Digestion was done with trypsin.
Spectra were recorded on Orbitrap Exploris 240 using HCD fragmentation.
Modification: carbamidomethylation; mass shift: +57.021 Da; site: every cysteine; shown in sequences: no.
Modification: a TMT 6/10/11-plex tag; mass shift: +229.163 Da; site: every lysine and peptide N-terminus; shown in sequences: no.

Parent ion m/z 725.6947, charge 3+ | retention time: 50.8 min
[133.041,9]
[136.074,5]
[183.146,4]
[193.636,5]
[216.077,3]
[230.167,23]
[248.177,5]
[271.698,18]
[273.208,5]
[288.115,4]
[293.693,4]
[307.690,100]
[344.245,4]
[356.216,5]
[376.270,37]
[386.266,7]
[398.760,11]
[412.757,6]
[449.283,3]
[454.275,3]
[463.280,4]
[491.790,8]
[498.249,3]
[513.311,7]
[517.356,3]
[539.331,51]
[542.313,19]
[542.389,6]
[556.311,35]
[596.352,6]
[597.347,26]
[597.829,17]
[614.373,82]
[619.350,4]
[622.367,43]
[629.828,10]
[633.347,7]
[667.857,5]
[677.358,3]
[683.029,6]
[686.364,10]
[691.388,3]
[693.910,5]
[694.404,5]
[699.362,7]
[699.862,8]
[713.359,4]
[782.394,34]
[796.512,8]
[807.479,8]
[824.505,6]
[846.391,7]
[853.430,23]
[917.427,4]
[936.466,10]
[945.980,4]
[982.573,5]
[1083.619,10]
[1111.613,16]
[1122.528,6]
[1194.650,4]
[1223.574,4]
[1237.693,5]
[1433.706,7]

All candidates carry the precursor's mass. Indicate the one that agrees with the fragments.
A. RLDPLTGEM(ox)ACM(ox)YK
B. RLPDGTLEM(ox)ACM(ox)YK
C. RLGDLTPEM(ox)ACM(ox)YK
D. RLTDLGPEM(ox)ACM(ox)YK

RLDPLTGEM(ox)ACM(ox)YK, labeled A. b and y ions matched in the spectrum: 18 for A, 13 for B, 12 for C and 12 for D.

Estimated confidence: 0.99
Peak labels: 133.041 Imm-C(cam) | 136.074 Imm-Y | 193.636 b1^2 | 230.167 cleaved tag | 288.115 internal TGE | 307.690 b3^2 | 356.216 b4^2 | 376.270 y1 | 386.266 b1 | 412.757 b5^2 | 454.275 b6-H2O^2 | 463.280 b6^2 | 491.790 b7^2 | 498.249 internal PLTGE | 539.331 y2 | 556.311 b8^2 | 597.347 b3-NH3 | 614.373 b3 | 622.367 y3-CH4SO | 629.828 b9^2 | 686.364 y3 | 694.404 b4-NH3 | 782.394 y4-CH4SO | 796.512 a5 | 807.479 b5-NH3 | 824.505 b5 | 846.391 y4 | 853.430 y5-CH4SO | 917.427 y5 | 982.573 b7 | 1083.619 a8 | 1111.613 b8 | 1194.650 b9-CH4SO